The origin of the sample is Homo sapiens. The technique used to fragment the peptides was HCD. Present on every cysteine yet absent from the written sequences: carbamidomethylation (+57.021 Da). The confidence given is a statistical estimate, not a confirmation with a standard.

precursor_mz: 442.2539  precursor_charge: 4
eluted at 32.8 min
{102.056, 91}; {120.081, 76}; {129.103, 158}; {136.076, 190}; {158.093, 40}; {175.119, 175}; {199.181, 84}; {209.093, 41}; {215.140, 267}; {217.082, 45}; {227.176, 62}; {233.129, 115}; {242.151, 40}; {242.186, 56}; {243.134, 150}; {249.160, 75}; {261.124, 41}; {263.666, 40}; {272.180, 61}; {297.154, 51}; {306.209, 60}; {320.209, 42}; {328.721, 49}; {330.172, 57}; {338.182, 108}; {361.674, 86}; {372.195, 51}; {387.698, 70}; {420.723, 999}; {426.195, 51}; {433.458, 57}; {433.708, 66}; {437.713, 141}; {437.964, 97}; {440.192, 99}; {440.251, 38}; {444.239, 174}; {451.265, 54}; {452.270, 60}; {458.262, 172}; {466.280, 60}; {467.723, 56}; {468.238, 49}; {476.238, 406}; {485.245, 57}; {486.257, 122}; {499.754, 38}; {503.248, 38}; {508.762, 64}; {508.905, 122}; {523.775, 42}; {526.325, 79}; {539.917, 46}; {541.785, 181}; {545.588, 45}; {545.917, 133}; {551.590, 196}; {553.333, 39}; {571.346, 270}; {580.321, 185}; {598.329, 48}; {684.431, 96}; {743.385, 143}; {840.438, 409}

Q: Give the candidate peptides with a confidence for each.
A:
1) LKTDLLLEPYNKYR (99%)

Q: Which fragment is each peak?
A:
immonium E 102.056
immonium Y 136.076
y1-NH3 158.093
y1 175.119
int(LL-CO) 199.181
int(LE-CO) 215.140
int(TD) 217.082
int(LL) 227.176
int(PY-CO) 233.129
b2 242.186
int(LE) 243.134
int(PY) 261.124
y2 338.182
y5++ 372.195
y6++ 420.723
b4-H2O 440.251
b4 458.262
y3 466.280
y7-H2O++ 476.238
y7++ 485.245
int(LEPY) 503.248
y8++ 541.785
b5-H2O 553.333
b5 571.346
y4 580.321
y9++ 598.329
b6 684.431
y5 743.385
y6 840.438